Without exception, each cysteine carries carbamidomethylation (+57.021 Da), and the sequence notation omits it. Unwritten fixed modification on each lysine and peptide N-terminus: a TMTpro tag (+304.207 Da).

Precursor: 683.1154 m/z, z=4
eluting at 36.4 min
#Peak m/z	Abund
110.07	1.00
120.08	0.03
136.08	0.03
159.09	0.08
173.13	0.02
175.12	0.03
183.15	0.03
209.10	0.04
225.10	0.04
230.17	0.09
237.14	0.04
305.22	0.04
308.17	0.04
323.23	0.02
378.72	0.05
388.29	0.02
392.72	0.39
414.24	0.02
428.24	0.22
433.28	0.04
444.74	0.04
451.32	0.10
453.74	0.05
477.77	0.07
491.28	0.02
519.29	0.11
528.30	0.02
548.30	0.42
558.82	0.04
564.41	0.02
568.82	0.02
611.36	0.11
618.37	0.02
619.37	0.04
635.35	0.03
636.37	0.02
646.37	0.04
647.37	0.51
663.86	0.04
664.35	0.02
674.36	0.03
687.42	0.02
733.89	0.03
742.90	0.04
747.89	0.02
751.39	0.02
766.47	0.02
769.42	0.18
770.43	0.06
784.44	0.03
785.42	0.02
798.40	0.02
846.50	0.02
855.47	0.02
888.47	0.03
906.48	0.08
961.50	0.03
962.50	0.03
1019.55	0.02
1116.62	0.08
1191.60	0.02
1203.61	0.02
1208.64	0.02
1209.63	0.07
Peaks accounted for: 451.32 = y1 +K, 611.36 = y2 +C, 769.42 = y4 +SA, 906.48 = y5 +H, 453.74 = y5++, 1019.55 = y6 +L, 1116.62 = y7 +P, 558.82 = y7++, 888.47 = y13++, 433.28 = b2 +GA, 548.30 = b3 +D, 647.37 = b4 +V, 784.44 = b5 +H, 392.72 = b5++, 855.47 = b6 +A, 428.24 = b6++, 477.77 = b7++ +V, 528.30 = b8++ +T, 635.35 = b10++ +VD, 663.86 = b11++ +G, 444.74 = y5-H2O++, 519.29 = b8-H2O++, 568.82 = b9-H2O++, 747.89 = b12-H2O++, 798.40 = b13-H2O++, 209.10 = internal-HA, 225.10 = internal-HS, 237.14 = internal-VH, 308.17 = internal-VHA, 110.07 = immonium H, 159.09 = immonium W, 305.22 = whole tag
Ranking:
  GADVHAVTVDGWTPLHSACK (confident)
Monoisotopic mass: 2728.4252 Da
Error: +2.7 ppm
Explained intensity: 80%
Backbone bonds with an ion: 15 of 19
From protein: Ankyrin repeat domain-containing protein 49 (Ankrd49, Q8VE42)
Protein positions: 130-149
Protein's organism: Mus musculus
Neutral mass: 2728.432 Da
Stretches of unproven order: G1-A2, V9-D10, W12-T13, S17-A18

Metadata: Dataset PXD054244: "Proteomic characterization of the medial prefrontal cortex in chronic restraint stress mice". Derived from Mus musculus. Conditions of this sample: material: medial prefrontal cortex. The digest was prepared with trypsin. MS/MS acquired on Orbitrap Fusion Lumos.